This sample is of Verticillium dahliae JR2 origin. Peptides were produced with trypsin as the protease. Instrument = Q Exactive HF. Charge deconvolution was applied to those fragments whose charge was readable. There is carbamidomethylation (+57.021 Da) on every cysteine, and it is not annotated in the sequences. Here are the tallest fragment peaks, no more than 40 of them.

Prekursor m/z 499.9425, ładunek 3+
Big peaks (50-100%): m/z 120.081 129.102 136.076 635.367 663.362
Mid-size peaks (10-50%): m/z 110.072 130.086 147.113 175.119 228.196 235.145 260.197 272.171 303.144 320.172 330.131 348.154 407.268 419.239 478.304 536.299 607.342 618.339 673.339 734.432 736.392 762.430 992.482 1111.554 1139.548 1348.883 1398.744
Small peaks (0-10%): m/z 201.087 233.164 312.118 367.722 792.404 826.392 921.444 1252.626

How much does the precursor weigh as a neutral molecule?
Take the m/z, subtract 1.00728, multiply what remains by 3, and you get 1496.806 Da.

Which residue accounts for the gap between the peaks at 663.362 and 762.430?
A residue mass of 99.068, that of valine (V), matches the observed gap of 99.068.

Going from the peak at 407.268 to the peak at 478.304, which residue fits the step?
It works out to 71.036, which fits alanine (A) (residue mass 71.037).

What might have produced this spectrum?
VYRPFVEEAFLK
Estimated probability: 99%

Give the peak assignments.
ion	m/z
b(5)	663.362
immonium F	120.081
a(5)	635.367
immonium Y	136.076
y(1)-H2O	129.102
y(2)	260.197
y(1)	147.113
y(1)-NH3	130.086
y(11)	1398.744
y(6)	736.392
y(4)	478.304
b(6)	762.430
b(3)	419.239
a(2)	235.145
y(5)	607.342
a(6)	734.432
y(3)	407.268
int EEA	330.131
y(10)++	618.339
int EAF	348.154
int YR	320.172
int EA	201.087
int EEA-H2O	312.118

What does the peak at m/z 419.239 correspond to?
m/z 419.239 is assigned as b(3), that is, the first 3 residues (VYR), charge 1+.

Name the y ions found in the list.
y1, y2, y3, y4, y5, y6, y10 and y11.